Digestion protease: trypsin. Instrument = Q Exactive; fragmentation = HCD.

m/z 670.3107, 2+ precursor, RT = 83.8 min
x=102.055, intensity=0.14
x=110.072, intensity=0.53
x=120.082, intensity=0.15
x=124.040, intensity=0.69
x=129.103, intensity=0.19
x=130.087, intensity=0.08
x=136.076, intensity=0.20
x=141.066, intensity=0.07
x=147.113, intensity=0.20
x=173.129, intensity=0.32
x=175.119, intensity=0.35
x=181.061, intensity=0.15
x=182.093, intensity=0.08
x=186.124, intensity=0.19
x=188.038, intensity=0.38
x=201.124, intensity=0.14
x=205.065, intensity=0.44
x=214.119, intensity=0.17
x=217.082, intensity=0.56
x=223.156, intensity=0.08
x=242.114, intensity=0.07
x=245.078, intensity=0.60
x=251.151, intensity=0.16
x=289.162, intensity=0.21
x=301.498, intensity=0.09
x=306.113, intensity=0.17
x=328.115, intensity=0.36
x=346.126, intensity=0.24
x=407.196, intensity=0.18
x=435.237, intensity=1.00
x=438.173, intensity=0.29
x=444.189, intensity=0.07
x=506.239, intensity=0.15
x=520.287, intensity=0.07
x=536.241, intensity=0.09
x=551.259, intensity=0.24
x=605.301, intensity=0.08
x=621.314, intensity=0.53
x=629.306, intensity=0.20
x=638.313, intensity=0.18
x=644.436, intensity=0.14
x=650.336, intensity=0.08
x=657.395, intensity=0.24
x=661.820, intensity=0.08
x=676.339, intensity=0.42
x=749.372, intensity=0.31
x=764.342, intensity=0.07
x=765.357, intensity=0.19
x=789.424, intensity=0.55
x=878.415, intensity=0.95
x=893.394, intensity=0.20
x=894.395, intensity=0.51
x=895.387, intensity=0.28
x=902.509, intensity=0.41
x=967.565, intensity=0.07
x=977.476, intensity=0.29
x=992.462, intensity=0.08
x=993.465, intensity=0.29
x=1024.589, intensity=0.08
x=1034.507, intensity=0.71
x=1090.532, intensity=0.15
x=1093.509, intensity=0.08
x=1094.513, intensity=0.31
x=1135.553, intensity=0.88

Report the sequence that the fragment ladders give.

At charge 2+, a precursor m/z of 670.3107 gives a neutral mass of 1338.607 Da.

y series read C-terminus first; origin at water plus a proton (19.018):
y1 175.119: +156.101 = R
y3 435.237: +260.118 = a gap (could be L/I + M(+15.99), or P + Y, in either order)
y4 621.314: +186.077 = W
y5 749.372: +128.058 = Q
y6 878.415: +129.043 = E
y7 977.476: +99.061 = V
y8 1034.507: +57.031 = G
y9 1135.553: +101.046 = T
Interval from the last y ion to the full peptide (MH+): 204.06 = a gap (could be G + M(+15.99), in either order)

Starting from a proton (1.007), the b series reads from the N-terminus:
b2 205.065: +204.058 = a gap (could be G + M(+15.99), in either order)
b3 306.113: +101.048 = T

That gives [gap 204.058]TGVEQW[gap 260.118]R; these steps do not settle the rest.

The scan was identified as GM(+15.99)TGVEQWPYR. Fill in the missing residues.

The gap of 204.058 is GM(+15.99), calculated 204.057.
The gap of 260.118 is PY, calculated 260.116.
Calculated mass 1338.603 Da; observed 1338.607 Da.

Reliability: 0.99
Peak identities:
  102.055 Imm-E
  136.076 Imm-Y
  141.066 b2-CH4SO
  175.119 y1
  205.065 b2
  242.114 b3-CH4SO
  306.113 b3
  435.237 y3
  444.189 b5-H2O
  621.314 y4
  638.313 p-CH4SO++
  749.372 y5
  878.415 y6
  977.476 y7
  1034.507 y8
  1135.553 y9
Apparently also in the isolation window: DETVEDLEMEK, 2+, precursor 669.29. Ions: y1 147.113, b2 245.078, b3 346.126, y3 407.196, y4 536.241, y7 893.394, y8 992.462, y9 1093.509